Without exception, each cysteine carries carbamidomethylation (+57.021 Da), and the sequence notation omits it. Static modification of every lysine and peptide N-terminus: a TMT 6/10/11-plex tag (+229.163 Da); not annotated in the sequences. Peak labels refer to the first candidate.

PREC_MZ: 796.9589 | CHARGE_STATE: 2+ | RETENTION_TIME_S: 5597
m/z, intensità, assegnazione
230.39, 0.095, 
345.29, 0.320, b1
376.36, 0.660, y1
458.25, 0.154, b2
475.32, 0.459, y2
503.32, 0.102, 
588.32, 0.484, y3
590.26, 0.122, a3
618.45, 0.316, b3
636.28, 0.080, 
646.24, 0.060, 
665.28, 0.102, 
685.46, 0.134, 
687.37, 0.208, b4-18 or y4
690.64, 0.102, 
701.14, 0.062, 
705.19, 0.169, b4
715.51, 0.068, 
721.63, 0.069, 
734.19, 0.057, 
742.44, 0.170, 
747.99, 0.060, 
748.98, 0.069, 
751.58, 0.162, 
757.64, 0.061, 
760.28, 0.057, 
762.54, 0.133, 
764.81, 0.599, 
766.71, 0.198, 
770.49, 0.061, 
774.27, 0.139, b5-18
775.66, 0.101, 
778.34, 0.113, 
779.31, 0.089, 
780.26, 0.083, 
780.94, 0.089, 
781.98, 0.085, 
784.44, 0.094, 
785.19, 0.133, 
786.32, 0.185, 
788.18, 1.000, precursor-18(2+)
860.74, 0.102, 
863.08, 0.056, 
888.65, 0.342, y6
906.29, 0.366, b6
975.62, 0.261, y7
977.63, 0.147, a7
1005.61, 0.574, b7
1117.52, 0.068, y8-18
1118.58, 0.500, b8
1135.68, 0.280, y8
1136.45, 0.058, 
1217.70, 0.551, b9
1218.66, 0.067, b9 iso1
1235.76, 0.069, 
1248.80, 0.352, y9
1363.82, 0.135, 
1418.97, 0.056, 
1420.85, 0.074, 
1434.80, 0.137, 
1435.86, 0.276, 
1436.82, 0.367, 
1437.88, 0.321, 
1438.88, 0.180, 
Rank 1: DLCSSNVLVK
Confidence: high
Mods: only the fixed ones | Formula: C63[13C]8H123N15[15N]2O21S | Calculated monoisotopic mass: 1591.9009 Da | Bond coverage: 8 of 9 | Taxon: Paratrimastix pyriformis | Order taken from the database: S5-N6

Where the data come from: The sample was obtained from Paratrimastix pyriformis. The digesting enzyme was trypsin. Instrument = Orbitrap Fusion; fragmentation = CID. MS2 resolution: low (0.5 m/z tolerance).